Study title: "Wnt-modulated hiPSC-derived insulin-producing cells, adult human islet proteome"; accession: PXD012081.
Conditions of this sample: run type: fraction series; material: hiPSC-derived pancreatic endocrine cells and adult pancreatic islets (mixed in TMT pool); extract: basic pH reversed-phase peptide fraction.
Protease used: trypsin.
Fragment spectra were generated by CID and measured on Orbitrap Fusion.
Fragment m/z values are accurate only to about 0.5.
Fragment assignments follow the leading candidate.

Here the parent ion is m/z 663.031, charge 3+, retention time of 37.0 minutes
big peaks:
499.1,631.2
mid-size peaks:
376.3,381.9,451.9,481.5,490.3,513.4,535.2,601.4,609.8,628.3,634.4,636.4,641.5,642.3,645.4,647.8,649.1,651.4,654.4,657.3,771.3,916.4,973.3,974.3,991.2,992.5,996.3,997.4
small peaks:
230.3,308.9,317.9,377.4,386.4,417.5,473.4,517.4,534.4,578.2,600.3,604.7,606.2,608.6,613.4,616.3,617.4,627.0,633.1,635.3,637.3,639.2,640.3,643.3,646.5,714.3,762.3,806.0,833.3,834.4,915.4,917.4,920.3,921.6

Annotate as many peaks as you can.
376.3 is y1, 513.4 is y2, 600.3 is y3, 714.3 is y4, 771.3 is y5, 386.4 is y5(2+), 996.3 is y7, 499.1 is y7(2+), 534.4 is y8(2+), 578.2 is y9(2+), 613.4 is y10(2+), 806.0 is y14(2+), 535.2 is b3, 634.4 is b4, 762.3 is b5, 833.3 is b6, 920.3 is b7, 517.4 is b3-H2O, 616.3 is b4-H2O, 628.3 is b11-H2O(2+), 451.9 is y11(3+) or b7-H2O(2+), 657.3 is p-H2O(3+), 635.3 is b4 iso1, 997.4 is y7 iso1

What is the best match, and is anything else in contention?
[+229.1629]-FASVQASAPQGNSHK[+229.1629] (secure)

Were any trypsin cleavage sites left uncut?
No missed cleavages.